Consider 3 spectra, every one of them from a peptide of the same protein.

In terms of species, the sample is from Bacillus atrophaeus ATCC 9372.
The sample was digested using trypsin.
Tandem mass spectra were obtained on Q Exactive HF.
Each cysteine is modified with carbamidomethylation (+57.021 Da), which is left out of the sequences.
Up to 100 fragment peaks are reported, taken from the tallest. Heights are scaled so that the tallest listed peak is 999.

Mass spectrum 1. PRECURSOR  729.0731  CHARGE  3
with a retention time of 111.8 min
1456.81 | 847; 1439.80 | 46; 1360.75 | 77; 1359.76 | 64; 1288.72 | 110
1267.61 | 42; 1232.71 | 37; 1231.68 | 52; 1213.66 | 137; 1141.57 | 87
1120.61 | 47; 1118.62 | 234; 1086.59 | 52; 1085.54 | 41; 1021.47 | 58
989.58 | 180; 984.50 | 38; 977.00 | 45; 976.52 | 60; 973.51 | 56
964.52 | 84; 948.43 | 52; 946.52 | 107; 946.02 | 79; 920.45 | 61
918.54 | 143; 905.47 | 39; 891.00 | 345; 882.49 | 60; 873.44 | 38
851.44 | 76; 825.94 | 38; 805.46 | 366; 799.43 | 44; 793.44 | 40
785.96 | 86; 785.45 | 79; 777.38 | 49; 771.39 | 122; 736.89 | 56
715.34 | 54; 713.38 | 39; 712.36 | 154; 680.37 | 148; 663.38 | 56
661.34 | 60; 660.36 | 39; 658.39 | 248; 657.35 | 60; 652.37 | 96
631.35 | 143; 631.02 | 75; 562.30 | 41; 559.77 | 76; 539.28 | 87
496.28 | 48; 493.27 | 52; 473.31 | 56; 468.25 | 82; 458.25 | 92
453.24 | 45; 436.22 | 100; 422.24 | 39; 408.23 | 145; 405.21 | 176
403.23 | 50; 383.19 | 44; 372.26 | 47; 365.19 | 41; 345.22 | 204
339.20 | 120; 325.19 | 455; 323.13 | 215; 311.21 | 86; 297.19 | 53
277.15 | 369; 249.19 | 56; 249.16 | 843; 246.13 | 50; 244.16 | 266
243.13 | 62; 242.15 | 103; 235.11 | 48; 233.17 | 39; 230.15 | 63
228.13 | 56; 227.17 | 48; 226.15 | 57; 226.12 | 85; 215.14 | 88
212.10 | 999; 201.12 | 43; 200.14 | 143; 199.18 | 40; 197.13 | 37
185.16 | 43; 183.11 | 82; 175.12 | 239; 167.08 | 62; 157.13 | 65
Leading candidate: YLQPNIPAGIEAIFGQTKPK - confident, 99%
Fragment annotation: [(200.14, "int. NI-CO"), (212.10, "int. PN"), (215.14, "int. IE-CO"), (226.12, "int. QP"), (226.15, "y2-H2O"), (228.13, "int. NI"), (230.15, "int. TK"), (242.15, "int. LQ"), (243.13, "int. IE"), (244.16, "y2"), (249.16, "a2"), (277.15, "b2"), (325.19, "int. PNI"), (339.20, "int. LQP"), (372.26, "y3"), (403.23, "y7²⁺"), (405.21, "b3"), (422.24, "int. PNIP"), (468.25, "int. PAGIE"), (473.31, "y4"), (539.28, "int. PAGIEA"), (658.39, "y6"), (712.36, "b6-NH3"), (785.45, "y15²⁺"), (785.96, "y15²⁺ M+1"), (805.46, "y7"), (882.49, "y17-NH3²⁺"), (891.00, "y17²⁺"), (918.54, "y8"), (946.02, "y18-H2O²⁺"), (946.52, "y18-NH3²⁺"), (989.58, "y9"), (1118.62, "y10"), (1288.72, "y12"), (1359.76, "y13"), (1360.75, "y13 M+1"), (1439.80, "y14-NH3"), (1456.81, "y14")]

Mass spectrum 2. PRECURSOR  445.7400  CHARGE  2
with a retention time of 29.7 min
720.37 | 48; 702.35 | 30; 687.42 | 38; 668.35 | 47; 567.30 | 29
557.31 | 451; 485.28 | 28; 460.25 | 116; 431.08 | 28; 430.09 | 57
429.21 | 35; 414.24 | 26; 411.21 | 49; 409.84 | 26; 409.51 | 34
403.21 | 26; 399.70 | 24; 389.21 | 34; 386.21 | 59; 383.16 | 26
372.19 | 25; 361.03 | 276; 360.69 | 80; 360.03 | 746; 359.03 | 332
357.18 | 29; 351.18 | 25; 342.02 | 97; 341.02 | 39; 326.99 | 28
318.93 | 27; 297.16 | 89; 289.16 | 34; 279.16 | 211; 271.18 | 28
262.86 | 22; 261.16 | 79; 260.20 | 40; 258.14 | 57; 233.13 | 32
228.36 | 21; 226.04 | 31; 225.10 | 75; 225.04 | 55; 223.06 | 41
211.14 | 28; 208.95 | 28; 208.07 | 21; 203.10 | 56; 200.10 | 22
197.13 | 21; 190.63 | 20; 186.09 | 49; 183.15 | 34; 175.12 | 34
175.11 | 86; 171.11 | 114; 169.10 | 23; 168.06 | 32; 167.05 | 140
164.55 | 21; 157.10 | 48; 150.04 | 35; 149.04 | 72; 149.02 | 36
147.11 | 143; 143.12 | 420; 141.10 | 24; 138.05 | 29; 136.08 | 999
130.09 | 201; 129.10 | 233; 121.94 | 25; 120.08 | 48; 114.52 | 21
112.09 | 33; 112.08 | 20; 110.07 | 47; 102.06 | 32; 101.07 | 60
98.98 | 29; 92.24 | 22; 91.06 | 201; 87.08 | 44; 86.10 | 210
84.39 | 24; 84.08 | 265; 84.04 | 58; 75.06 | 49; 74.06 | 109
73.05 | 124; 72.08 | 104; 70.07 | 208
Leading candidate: GIYPAQNK - confident, 99%
Fragment annotation: [(70.07, "imm(P)"), (84.04, "imm(Q-NH3)"), (84.08, "imm(K-NH3)"), (86.10, "imm(L/I)"), (101.07, "imm(Q)"), (129.10, "y1-H2O"), (130.09, "y1-NH3"), (136.08, "imm(Y)"), (143.12, "a2"), (147.11, "y1"), (171.11, "b2"), (261.16, "y2"), (279.16, "y5²⁺"), (297.16, "int. PAQ"), (360.69, "y6²⁺"), (372.19, "y3-NH3"), (389.21, "y3"), (460.25, "y4"), (557.31, "y5"), (720.37, "y6")]

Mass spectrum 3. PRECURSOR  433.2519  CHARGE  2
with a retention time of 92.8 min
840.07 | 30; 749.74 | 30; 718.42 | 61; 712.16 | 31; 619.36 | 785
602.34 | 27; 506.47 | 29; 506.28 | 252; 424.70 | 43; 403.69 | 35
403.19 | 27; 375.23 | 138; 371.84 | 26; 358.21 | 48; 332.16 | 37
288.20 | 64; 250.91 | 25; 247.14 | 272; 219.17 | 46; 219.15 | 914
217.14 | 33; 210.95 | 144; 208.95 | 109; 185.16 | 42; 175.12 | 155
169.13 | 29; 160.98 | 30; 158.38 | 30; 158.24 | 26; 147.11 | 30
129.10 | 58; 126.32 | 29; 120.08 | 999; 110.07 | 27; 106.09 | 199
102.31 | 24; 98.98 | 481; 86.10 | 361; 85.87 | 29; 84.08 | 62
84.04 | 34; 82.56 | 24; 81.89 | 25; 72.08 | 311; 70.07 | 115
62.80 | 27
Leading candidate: FVLMSLR - confident, 99%
Fragment annotation: [(72.08, "imm(V)"), (86.10, "imm(L/I)"), (120.08, "imm(F)"), (175.12, "y1"), (219.15, "a2"), (247.14, "b2"), (288.20, "y2"), (332.16, "int. LMS"), (358.21, "y3-NH3"), (375.23, "y3"), (506.28, "y4"), (602.34, "y5-NH3"), (619.36, "y5"), (718.42, "y6")]

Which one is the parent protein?
beta-N-acetylhexosaminidase (BATR1942_19470, A0ABM5M3L6).

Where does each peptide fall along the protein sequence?
GIYPAQNK (397-404), FVLMSLR (557-563), YLQPNIPAGIEAIFGQTKPK (591-610).

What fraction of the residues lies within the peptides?
The peptides cover 35 of the 642 residues, i.e. 5%.